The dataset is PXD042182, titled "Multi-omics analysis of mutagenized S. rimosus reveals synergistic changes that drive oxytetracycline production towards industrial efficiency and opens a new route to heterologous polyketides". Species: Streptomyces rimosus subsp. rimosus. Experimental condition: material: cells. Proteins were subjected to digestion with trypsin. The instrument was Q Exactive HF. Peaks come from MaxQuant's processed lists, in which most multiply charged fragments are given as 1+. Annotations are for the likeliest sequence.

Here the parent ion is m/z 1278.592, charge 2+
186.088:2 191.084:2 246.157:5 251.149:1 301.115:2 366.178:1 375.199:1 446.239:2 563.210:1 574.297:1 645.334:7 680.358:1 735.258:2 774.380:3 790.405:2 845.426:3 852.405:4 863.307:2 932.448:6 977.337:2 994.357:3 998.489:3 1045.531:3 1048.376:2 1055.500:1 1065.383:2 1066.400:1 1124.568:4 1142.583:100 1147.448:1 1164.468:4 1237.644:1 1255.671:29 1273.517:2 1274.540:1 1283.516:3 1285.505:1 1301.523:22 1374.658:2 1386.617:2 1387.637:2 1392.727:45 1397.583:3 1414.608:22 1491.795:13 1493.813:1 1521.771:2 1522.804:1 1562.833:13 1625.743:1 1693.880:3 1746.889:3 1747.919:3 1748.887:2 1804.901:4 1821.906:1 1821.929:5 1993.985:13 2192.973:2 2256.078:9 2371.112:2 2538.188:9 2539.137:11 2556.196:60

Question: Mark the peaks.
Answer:
246.157,y2 +AR
375.199,y3 +E
446.239,y4 +A
574.297,y5 +Q
645.334,y6 +A
774.380,y7 +E
932.448,y9 +SA
1045.531,y10 +L
1142.583,y11 +P
1255.671,y12 +L
1392.727,y13 +H
1491.795,y14 +V
1562.833,y15 +A
1693.880,y16 +M
1821.929,y17 +Q
1993.985,y19 +GD
2256.078,y21 +FD
2371.112,y22 +D
186.088,b2 +NA
301.115,b3 +D
563.210,b5 +FD
735.258,b7 +GD
994.357,b9 +QM
1164.468,b11 +AV
1301.523,b12 +H
1414.608,b13 +L
1124.568,y11-18
1237.644,y12-18
1804.901,y17-17
977.337,b9-17
1048.376,b10-17
1147.448,b11-17
1283.516,b12-18
1397.583,b13-17
1386.617,a13
2556.196,prec
251.149,int(HL)

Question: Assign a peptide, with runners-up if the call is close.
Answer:
#1 NADFDGDQMAVHLPLSAEAQAEAR, 0.99

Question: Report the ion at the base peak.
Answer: You are looking at y11 at m/z 1142.583, which corresponds to the last 11 residues (PLSAEAQAEAR), charge 1+.